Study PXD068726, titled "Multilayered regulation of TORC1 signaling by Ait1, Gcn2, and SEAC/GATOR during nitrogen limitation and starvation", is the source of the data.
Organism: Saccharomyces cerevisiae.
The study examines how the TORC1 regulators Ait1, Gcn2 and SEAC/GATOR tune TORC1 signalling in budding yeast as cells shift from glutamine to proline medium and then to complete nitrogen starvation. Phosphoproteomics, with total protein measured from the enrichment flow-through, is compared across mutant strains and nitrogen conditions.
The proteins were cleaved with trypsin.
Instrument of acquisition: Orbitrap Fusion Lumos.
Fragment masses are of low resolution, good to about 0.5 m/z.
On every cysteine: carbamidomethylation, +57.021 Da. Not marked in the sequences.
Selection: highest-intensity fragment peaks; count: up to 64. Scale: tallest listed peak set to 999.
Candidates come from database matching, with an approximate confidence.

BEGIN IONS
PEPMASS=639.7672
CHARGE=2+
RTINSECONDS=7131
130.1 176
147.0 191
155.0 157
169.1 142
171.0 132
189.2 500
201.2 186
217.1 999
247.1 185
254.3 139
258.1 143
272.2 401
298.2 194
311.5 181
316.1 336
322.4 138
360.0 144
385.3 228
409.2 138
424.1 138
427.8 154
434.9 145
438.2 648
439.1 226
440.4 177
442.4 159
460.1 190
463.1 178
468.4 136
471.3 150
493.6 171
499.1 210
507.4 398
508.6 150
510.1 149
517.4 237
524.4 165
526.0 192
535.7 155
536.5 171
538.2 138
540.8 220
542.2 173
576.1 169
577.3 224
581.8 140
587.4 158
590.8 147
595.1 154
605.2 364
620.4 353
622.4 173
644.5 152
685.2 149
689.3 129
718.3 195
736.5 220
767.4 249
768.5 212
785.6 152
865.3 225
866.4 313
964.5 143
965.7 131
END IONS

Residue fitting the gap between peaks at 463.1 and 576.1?
Here the gap is 113.0, a match for leucine or isoleucine (L/I) with its residue mass of 113.1.

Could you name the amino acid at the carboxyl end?
The residue is arginine (R).

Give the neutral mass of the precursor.
By the relation M = (m/z − 1.00728) × 2, M is 1277.520 Da.

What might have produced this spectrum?
SEVFLS(+79.97)PS(+79.97)PR
Posterior probability: 99%
Next best: none found

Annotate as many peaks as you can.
{"272.2": "y_2", "217.1": "b_2", "316.1": "b_3", "463.1": "b_4", "576.1": "b_5", "438.2": "y_4-H3PO4", "605.2": "y_5-H3PO4", "685.2": "y_5-H2O", "718.3": "y_6-H3PO4", "865.3": "y_7-H3PO4", "964.5": "y_8-H3PO4", "298.2": "b_3-H2O", "189.2": "a_2", "590.8": "precursor-H3PO4^2+"}

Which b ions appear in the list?
b2, b3, b4 and b5.

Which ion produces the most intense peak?
m/z 217.1, ion b_2, the first 2 residues (SE), charge 1+.